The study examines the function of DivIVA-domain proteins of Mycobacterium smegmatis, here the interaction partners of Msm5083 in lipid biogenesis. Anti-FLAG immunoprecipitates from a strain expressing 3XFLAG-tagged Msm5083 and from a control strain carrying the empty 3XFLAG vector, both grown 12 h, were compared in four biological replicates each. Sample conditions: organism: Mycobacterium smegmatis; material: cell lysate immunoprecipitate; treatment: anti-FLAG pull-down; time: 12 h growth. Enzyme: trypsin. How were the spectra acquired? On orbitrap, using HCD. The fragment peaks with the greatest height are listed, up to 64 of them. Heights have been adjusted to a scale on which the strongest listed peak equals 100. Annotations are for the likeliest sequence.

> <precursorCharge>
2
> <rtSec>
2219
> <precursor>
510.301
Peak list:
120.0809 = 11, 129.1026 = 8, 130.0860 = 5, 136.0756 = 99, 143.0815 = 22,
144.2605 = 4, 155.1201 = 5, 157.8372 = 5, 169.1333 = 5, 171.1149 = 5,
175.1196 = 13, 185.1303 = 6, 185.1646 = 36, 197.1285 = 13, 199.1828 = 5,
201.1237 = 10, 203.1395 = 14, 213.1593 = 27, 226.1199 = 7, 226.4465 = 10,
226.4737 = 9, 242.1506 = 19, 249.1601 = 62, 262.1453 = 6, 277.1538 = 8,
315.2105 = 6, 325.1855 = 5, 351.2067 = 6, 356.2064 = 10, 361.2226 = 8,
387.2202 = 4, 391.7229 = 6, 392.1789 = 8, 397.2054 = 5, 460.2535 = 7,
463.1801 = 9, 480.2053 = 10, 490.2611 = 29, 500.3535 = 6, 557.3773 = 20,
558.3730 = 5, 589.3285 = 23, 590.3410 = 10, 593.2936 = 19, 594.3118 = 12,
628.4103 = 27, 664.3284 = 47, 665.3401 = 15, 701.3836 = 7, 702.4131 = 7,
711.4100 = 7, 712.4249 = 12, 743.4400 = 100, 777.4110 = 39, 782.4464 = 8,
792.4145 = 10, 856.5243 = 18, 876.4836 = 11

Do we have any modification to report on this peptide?
The answer is no.

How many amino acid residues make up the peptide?
It has 9 residues.

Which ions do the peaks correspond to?
175.1196 → y1+ +R
500.3535 → y4+ +VLI
557.3773 → y5+ +G
628.4103 → y6+ +A
743.4400 → y7+ +D
856.5243 → y8+ +L
277.1538 → b2+ +YL
392.1789 → b3+ +D
249.1601 → a2+
136.0756 → Y immonium

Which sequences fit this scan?
YLDAGVLIR - fairly high, 90%

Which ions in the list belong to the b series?
b2 and b3.

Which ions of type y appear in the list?
y1, y4, y5, y6, y7 and y8.